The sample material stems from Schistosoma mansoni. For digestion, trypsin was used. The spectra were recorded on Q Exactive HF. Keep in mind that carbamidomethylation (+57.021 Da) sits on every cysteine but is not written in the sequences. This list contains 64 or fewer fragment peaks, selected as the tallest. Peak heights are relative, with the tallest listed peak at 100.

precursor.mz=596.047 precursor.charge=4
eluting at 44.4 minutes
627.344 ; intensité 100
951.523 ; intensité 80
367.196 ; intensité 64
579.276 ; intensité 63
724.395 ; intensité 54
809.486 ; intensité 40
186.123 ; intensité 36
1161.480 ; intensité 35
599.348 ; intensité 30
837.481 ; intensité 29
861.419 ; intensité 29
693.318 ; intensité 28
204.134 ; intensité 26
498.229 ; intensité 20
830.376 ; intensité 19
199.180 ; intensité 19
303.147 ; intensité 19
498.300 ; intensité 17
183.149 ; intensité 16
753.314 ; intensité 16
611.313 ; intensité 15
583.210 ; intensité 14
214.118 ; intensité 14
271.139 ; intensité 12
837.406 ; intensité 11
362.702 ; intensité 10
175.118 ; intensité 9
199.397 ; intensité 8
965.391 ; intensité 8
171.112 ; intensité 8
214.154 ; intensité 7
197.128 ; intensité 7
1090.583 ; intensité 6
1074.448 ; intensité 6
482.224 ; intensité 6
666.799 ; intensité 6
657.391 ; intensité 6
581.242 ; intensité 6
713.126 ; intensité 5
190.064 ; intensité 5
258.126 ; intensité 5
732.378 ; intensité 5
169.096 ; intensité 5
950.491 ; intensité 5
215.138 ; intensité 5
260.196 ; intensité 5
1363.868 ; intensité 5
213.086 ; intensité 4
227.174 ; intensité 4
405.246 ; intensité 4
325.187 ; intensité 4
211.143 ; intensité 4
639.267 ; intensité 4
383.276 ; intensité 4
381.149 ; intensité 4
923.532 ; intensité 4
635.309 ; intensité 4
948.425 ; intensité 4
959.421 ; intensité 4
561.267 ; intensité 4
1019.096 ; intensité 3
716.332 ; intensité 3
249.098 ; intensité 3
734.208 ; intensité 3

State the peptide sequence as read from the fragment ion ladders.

Charge 4+ and m/z 596.047 put the neutral mass of the precursor at 2380.159 Da.

y ions, from the C-terminus, starting at water plus a proton (19.018):
y2 204.134: +185.116 = a gap, perhaps G + K
y3 367.196: +163.062 = Y
y4 482.224: +115.028 = D
y5 579.276: +97.052 = P
y6 693.318: +114.042 = N
y7 830.376: +137.058 = H
y8 959.421: +129.045 = E
y9 1074.448: +115.027 = D
y10 1161.480: +87.032 = S
What remains between the final y ion and the whole peptide (MH+)? 1219.69 = unidentified residues

In the b series, reading runs from the N-terminus and begins at a proton (1.007):
b2 227.174: +226.167 = possibly L/I + L/I
b3 383.276: +156.102 = R
b4 498.300: +115.024 = D
b5 627.344: +129.044 = E
b6 724.395: +97.051 = P
b7 837.481: +113.086 = L/I
b8 951.523: +114.042 = N

Between the cleavages of b 951.523 and y 1161.480, by the precursor mass: 269.17 = a gap, perhaps L/I + R

Combined: [gap 226.167]RDEPLN[gap 269.17]SDEHNPDY[gap 185.116]. These steps give only the mass of each gap. Leu and Ile weigh the same, so both are written L.

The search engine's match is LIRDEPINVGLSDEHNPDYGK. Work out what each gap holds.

LI weighs 226.168, for the gap of 226.167.
VGL weighs 269.174, for the gap of 269.17.
GK weighs 185.116, for the gap of 185.116.
The peptide's calculated mass is 2380.166 Da.

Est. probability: 99%
Peak labels:
171.112	int. GL
183.149	int. PI-CO
186.123	y2-H2O
199.180	a2
204.134	y2
211.143	int. PI
213.086	int. PD
214.118	int. NV
227.174	b2
271.139	int. NVG
325.187	int. PIN
362.702	b6²⁺
367.196	y3
381.149	int. EHN
383.276	b3
482.224	y4
498.229	int. RDEP
498.300	b4
561.267	y5-H2O
579.276	y5
581.242	y10²⁺
599.348	a5
627.344	b5
693.318	y6
724.395	b6
809.486	a7
830.376	y7
837.481	b7
923.532	a8
951.523	b8
959.421	y8
1074.448	y9
1090.583	b10-NH3
1161.480	y10